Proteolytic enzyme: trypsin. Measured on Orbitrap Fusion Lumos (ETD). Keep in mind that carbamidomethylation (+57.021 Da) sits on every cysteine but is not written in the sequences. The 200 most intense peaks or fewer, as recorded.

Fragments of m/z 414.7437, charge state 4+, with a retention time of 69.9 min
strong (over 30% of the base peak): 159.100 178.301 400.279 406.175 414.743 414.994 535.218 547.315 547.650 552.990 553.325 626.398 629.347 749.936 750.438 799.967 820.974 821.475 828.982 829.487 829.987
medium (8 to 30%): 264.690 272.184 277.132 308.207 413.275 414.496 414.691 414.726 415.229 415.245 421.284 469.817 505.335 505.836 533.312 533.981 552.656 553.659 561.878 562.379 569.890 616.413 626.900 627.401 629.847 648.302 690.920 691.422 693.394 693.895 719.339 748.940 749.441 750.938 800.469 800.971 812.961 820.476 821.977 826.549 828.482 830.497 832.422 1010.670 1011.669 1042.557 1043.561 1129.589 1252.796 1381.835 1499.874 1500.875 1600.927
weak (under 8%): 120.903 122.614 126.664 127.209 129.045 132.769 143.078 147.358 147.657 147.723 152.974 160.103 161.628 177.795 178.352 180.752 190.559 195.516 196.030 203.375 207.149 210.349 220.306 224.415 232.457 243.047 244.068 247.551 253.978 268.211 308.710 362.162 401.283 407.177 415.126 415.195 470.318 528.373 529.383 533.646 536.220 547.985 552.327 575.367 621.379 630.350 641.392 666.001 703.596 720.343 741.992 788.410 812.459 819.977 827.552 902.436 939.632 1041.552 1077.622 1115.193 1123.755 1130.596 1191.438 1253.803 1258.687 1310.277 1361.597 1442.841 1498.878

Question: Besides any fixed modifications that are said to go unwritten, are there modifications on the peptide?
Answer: No, nothing to report.

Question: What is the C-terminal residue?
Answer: R, that is, arginine.

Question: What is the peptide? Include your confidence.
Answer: VCEEIAIIPSKKLR (near certain)

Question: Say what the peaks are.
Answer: 159.10 [z1]; 160.10 [z1 M+1]; 264.69 [z4++]; 272.18 [z2]; 277.13 [c2]; 308.21 [z5++]; 308.71 [z5++ M+1]; 400.28 [z3]; 401.28 [z3 M+1]; 406.18 [c3]; 407.18 [c3 M+1]; 414.74 [p++++]; 414.99 [p++++ M+1]; 469.82 [z8++]; 470.32 [z8++ M+1]; 505.34 [z9++]; 505.84 [z9++ M+1]; 528.37 [z4]; 529.38 [z4+H]; 552.66 [p+++]; 561.88 [z10++]; 562.38 [z10++ M+1]; 616.41 [z5+H]; 626.40 [z11++]; 626.90 [z11++ M+1]; 627.40 [z11++ M+2]; 629.35 [c11++]; 629.85 [c11++ M+1]; 630.35 [c11++ M+2]; 648.30 [c5]; 690.92 [z12++]; 691.42 [z12++ M+1]; 693.39 [c12++]; 693.90 [c12++ M+1]; 719.34 [c6]; 720.34 [c6 M+1]; 749.94 [c13++]; 750.44 [c13++ M+1]; 750.94 [c13++ M+2]; 826.55 [z7+H]; 827.55 [z7+H M+1]; 828.48 [p++]; 832.42 [c7]; 939.63 [z8+H]; 1010.67 [z9+H]; 1011.67 [z9+H M+1]; 1041.55 [c9-H]; 1042.56 [c9]; 1043.56 [c9 M+1]; 1123.76 [z10+H]; 1129.59 [c10]; 1130.60 [c10 M+1]; 1252.80 [z11+H]; 1253.80 [z11+H M+1]; 1381.84 [z12+H]; 1498.88 [c13]

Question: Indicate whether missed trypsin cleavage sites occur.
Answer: The number of missed sites is 2: after K11 and K12.